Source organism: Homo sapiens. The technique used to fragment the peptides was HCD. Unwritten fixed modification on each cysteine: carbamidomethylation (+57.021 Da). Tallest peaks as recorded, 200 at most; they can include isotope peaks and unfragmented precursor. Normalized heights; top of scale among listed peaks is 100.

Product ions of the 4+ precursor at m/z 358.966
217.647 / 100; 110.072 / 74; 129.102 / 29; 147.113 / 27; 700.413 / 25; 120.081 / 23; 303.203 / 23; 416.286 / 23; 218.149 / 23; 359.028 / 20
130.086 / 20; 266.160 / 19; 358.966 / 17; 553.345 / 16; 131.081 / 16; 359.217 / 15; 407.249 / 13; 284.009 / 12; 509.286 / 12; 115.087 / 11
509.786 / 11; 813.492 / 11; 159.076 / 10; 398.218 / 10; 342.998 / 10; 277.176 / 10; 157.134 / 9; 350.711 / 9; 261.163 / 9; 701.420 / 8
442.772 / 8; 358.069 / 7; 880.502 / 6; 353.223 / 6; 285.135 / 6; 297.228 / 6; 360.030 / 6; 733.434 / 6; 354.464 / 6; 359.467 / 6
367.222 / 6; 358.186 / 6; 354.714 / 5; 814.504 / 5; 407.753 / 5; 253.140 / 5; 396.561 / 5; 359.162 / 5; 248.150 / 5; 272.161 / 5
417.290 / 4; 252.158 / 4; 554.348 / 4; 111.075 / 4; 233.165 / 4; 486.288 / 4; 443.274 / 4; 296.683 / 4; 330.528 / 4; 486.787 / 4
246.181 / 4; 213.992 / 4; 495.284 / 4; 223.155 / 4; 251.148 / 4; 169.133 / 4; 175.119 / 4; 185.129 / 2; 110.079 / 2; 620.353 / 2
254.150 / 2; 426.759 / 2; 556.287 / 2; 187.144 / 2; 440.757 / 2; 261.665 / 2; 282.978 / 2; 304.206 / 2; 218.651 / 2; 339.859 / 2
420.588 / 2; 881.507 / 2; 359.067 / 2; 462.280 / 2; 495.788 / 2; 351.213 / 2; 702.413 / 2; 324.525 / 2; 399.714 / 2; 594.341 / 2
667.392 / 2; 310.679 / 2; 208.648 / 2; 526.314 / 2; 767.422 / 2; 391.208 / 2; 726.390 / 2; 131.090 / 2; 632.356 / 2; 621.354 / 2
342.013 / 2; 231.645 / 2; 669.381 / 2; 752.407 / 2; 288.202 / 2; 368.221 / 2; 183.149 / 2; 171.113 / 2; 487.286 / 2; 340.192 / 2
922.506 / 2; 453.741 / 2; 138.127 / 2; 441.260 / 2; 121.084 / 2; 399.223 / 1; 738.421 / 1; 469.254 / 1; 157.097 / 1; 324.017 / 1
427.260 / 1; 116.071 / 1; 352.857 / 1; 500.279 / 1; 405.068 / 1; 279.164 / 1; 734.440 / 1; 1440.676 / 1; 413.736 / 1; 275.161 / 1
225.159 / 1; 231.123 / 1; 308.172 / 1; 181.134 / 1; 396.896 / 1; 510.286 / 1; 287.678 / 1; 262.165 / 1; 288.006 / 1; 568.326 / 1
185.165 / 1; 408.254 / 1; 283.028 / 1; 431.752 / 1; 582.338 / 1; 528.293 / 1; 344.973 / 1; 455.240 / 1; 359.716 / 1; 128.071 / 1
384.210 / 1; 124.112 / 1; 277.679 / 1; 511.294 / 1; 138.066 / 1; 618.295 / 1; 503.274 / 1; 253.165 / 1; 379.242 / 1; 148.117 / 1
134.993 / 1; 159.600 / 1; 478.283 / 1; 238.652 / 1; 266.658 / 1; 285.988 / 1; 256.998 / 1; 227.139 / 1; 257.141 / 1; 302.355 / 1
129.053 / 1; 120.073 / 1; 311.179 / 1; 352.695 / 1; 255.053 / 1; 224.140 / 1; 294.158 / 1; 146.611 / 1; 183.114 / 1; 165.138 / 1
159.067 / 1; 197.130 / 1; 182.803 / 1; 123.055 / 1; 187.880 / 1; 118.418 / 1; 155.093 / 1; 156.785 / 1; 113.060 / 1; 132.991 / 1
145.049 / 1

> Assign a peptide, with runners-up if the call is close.
HKPVSALFHIGVK
Certainty: confident

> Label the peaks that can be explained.
  147.113 y1
  246.181 y2
  303.203 y3
  416.286 y4
  208.648 y4++
  553.345 y5
  277.176 y5++
  700.413 y6
  350.711 y6++
  813.492 y7
  407.249 y7++
  442.772 y8++
  486.288 y9++
  324.525 y9+++
  266.160 b2
  462.280 b4
  231.645 b4++
  275.161 b5++
  620.353 b6
  310.679 b6++
  733.434 b7
  367.222 b7++
  880.502 b8
  440.757 b8++
  509.286 b9++
  339.859 b9+++
  594.341 b11++
  396.561 b11+++
  129.102 y1-H2O
  130.086 y1-NH3
  248.150 b2-H2O
  431.752 b8-H2O++
  500.279 b9-H2O++
  354.464 precursor-H2O++++
  354.714 precursor-NH3++++
  358.966 precursor++++
  478.283 precursor+++
  131.081 SA-CO internal
  157.097 GV internal
  157.134 AL-CO internal
  159.076 SA internal
  169.133 PV-CO internal
  171.113 IG internal
  185.129 AL internal
  197.130 PV internal
  223.155 HI-CO internal
  251.148 HI internal
  254.150 SAL-H2O internal
  257.141 FH-CO internal
  272.161 SAL internal
  285.135 FH internal
  308.172 HIG internal
  398.218 LFH internal
  455.240 FHIG internal
  469.254 ALFH internal
  110.072 imm(H)
  120.081 imm(F)
  111.075 imm(H) iso1
  121.084 imm(F) iso1
  131.090 y1-NH3 iso1
  148.117 y1 iso1
  277.679 y5++ iso1
  304.206 y3 iso1
  311.179 b6++ iso1
  340.192 b9+++ iso1
  351.213 y6++ iso1
  396.896 b11+++ iso1
  399.223 LFH internal iso1
  407.753 y7++ iso1
  408.254 y7++ iso2
  417.290 y4 iso1
  441.260 b8++ iso1
  443.274 y8++ iso1
  486.787 y9++ iso1
  487.286 y9++ iso2
  509.786 b9++ iso1
  510.286 b9++ iso2
  554.348 y5 iso1
  621.354 b6 iso1
  701.420 y6 iso1
  734.440 b7 iso1
  881.507 b8 iso1

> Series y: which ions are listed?
y1, y2, y3, y4, y5, y6, y7, y8 and y9.

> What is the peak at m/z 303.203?
m/z 303.203, ion y3, the last 3 residues (GVK), charge 1+.